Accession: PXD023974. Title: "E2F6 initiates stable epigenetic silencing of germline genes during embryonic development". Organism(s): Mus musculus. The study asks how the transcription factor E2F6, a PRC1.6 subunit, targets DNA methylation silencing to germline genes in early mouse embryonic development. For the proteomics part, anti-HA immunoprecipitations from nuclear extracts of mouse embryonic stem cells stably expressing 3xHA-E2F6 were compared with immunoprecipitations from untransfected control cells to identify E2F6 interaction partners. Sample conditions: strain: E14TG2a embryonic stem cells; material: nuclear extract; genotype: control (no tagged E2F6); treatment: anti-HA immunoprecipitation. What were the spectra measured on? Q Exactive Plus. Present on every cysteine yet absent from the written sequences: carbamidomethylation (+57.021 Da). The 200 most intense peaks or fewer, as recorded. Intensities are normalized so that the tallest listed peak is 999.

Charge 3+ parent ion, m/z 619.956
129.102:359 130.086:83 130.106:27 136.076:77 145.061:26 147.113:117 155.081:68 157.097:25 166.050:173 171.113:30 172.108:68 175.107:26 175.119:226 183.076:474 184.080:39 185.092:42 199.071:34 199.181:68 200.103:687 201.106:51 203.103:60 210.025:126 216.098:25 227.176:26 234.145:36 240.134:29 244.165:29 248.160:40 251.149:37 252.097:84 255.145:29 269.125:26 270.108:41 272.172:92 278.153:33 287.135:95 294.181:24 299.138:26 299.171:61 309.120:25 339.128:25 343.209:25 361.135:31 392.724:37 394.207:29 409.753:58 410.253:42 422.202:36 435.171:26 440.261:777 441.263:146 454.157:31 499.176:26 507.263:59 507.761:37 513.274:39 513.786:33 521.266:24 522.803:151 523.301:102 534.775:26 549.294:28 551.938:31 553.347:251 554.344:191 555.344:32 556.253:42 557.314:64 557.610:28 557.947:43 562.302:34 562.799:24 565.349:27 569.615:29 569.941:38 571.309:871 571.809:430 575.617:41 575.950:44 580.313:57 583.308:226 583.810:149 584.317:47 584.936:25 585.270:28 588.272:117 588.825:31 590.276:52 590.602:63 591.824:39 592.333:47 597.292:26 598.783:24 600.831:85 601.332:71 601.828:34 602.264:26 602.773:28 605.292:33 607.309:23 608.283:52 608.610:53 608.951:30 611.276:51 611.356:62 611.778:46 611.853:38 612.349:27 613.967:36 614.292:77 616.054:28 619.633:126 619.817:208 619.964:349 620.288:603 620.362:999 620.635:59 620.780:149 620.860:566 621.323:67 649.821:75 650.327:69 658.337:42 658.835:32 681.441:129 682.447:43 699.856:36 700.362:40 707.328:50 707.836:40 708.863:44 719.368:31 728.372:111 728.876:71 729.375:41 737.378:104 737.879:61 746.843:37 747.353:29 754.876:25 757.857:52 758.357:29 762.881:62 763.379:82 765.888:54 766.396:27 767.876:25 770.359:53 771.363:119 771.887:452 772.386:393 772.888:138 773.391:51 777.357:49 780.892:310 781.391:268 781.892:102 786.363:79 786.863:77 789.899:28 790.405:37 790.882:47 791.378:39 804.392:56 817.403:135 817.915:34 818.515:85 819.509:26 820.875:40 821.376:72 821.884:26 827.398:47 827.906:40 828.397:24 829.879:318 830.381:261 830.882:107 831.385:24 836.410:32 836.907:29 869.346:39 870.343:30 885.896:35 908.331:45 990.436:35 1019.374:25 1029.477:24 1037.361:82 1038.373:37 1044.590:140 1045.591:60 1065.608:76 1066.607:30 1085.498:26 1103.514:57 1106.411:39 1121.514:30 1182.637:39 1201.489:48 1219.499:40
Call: AQSGTDSS[+79.9663]PEHKIPAPR
Match confidence: 95%
Other candidates: none
Formula: C74H121N24O30P | Protein match: Serine/arginine repetitive matrix protein 2 (Srrm2, Q8BTI8) | Observed mass: 1856.846 Da | Order not fixed by the main ion series: A1-Q2, S7-S8, P9-E10
Explained peaks: 145.061 (int(SG)); 172.108 (y3++); 175.119 (y1); 183.076 (b2-NH3); 184.080 (b2-NH3 iso1); 200.103 (b2); 201.106 (b2 iso1); 216.098 (int(QS)); 255.145 (y2-NH3); 269.125 (b3-H2O); 270.108 (b3-NH3); 272.172 (y2); 287.135 (b3); 343.209 (y3); 361.135 (int(SGTD)); 409.753 (y7++); 410.253 (y7++ iso1); 440.261 (y4); 441.263 (y4 iso1); 522.803 (y9++); 523.301 (y9++ iso1); 553.347 (y5); 554.344 (y5 iso1); 555.344 (y5 iso2); 557.314 (y10-H3PO4++); 597.292 (y10-H2O++); 600.831 (y11-H3PO4++); 601.332 (y11-H3PO4++ iso1); 601.828 (y11-H3PO4++ iso2); 649.821 (y11++); 650.327 (y11++ iso1); 658.337 (y12-H3PO4++); 658.835 (y12-H3PO4++ iso1); 681.441 (y6); 682.447 (y6 iso1); 707.328 (y12++); 707.836 (y12++ iso1); 708.863 (y13-H3PO4++); 737.378 (y14-H3PO4++); 737.879 (y14-H3PO4++ iso1); 757.857 (y13++); 758.357 (y13++ iso1); 777.357 (y14-H2O++); 780.892 (y15-H3PO4++); 781.391 (y15-H3PO4++ iso1); 781.892 (y15-H3PO4++ iso2); 786.363 (y14++); 786.863 (y14++ iso1); 820.875 (y15-H2O++); 821.376 (y15-NH3++); 821.884 (y15-NH3++ iso1); 829.879 (y15++); 830.381 (y15++ iso1); 830.882 (y15++ iso2); 831.385 (y15++ iso3); 1044.590 (y9); 1045.591 (y9 iso1)